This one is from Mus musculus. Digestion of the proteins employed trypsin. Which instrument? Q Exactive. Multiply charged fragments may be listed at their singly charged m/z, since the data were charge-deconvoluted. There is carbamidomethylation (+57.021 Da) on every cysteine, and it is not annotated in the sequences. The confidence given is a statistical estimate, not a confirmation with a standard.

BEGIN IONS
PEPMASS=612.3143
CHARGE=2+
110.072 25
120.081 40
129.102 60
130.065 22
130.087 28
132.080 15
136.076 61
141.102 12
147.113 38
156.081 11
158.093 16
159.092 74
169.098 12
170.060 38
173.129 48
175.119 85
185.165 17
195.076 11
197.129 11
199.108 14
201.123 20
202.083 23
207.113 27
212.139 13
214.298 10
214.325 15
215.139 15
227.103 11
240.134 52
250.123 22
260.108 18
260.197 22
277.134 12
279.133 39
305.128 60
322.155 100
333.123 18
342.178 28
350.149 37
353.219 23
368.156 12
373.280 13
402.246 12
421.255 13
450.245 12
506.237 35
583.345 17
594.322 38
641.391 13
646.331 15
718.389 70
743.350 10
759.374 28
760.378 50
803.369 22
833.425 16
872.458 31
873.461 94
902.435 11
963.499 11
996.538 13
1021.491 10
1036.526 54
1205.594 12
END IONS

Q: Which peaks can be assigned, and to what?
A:
175.119 → y(1)
421.255 → y(3)
718.389 → y(6)
506.237 → b(4)
803.369 → b(7)
902.435 → b(8)
158.093 → y(1)-17
207.113 → a(2)
120.081 → imm(F)

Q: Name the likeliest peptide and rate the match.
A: SFRDPAEVFR
Match probability: 0.98

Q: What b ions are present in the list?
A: b4, b7 and b8.